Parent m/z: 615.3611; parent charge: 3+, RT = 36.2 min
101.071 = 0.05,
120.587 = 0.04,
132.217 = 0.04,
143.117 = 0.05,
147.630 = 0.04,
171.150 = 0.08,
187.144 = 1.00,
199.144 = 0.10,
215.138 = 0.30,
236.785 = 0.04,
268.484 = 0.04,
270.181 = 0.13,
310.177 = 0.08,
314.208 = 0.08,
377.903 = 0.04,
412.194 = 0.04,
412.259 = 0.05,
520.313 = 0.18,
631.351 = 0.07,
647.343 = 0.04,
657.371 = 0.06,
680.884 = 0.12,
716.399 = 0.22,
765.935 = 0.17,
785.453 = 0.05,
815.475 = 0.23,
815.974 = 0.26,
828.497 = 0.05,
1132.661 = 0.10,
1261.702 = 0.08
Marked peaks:
- 310.177: y2 +YK
- 520.313: y4 +PL
- 657.371: y5 +H
- 1132.661: y9
- 1261.702: y10 +E
- 631.351: y10(2+)
- 680.884: y11(2+) +V
- 716.399: y12(2+) +A
- 765.935: y13(2+) +V
- 815.475: y14(2+) +V
- 215.138: b2 +TI
- 314.208: b3 +V
- 187.144: a2
- 171.150: int. VV-CO
- 199.144: int. VV
- 270.181: int. VVA
- 815.974: y14(2+)+i
Peptide matches:
#1 TIVVAVETFVKHPLYK - 99%
Modifications: none; Calculated monoisotopic mass: 1843.0608 Da; Precursor error: +0.4 ppm; Explained intensity: 85%; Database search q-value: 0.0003; Protein: Small ribosomal subunit protein uS17 (rpsQ, A0A4P9C8B3); Taxon: Eubacterium maltosivorans; Measured neutral mass: 1843.061 Da; Residues whose order the peaks leave open: T1-I2, T8-K11, P13-L14, Y15-K16

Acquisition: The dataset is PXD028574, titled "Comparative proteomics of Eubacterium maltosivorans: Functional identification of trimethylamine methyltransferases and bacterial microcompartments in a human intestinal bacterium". Material from Eubacterium maltosivorans was analysed. The sample: material: cells; medium: basal medium with 2.5 g/L peptone and 2.5 g/L yeast extract; treatment: carnitine; dose: 20 mM; time: late exponential phase. Proteolysis: trypsin. Instrument = Orbitrap Exploris 480; fragmentation = HCD.